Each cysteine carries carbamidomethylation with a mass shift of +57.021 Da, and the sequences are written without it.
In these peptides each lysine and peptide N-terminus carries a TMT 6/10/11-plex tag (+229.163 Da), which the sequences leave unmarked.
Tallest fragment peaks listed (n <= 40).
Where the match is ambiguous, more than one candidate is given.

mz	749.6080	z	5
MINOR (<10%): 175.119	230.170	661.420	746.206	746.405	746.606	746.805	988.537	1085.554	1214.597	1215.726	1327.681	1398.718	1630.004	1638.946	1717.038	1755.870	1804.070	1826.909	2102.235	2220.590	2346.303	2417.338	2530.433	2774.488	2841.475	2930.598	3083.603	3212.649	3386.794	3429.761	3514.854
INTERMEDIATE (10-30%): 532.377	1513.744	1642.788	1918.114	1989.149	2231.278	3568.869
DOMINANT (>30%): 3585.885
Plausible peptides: {"QAQQERDELADEIANSSGKGALALEEKR": "99%"}
PTMs: only the fixed ones
Molecular formula: C149[13C]12H270N43[15N]3O55
Backbone bonds with an ion: 19 of 27
Protein: Myosin-9 (MYH9, P35579)
Residues the ladder does not order: A2-E5, G18-K19, G20-A23, L24-E25
Assignments: y1+ 175.119 | intact tag 230.170 | y2+ 532.377 | y3+ 661.420 | prec-NH3^5 746.206 | prec-NH3^5 iso1 746.405 | prec-NH3^5 iso2 746.606 | prec-NH3^5 iso3 746.805 | b7+ 1085.554 | b8+ 1214.597 | y9+ 1215.726 | b9+ 1327.681 | b10+ 1398.718 | b11+ 1513.744 | y11+ 1630.004 | b12+ 1642.788 | y12+ 1717.038 | b13+ 1755.870 | y13+ 1804.070 | b14+ 1826.909 | y14+ 1918.114 | y15+ 1989.149 | y16+ 2102.235 | y17+ 2231.278 | y18+ 2346.303 | y19+ 2417.338 | y20+ 2530.433 | y22+ 2774.488 | b23+ 2841.475 | y23+ 2930.598 | b25+ 3083.603 | b26+ 3212.649 | y27+ 3386.794

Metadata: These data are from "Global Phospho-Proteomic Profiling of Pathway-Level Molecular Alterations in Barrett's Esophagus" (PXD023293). The sample originates from Homo sapiens. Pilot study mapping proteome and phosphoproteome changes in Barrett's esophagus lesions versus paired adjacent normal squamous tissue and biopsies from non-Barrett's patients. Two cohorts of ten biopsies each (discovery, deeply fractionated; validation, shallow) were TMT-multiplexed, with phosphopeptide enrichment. Conditions of this sample: material: esophageal biopsy; multiplexed: Barrett's esophagus, paired adjacent normal and non-Barrett's control biopsies. Proteolysis was carried out with trypsin. MS instrument: Q Exactive HF-X. These are deconvoluted peaks, so an ion of higher charge, the precursor included, can appear at its 1+ m/z.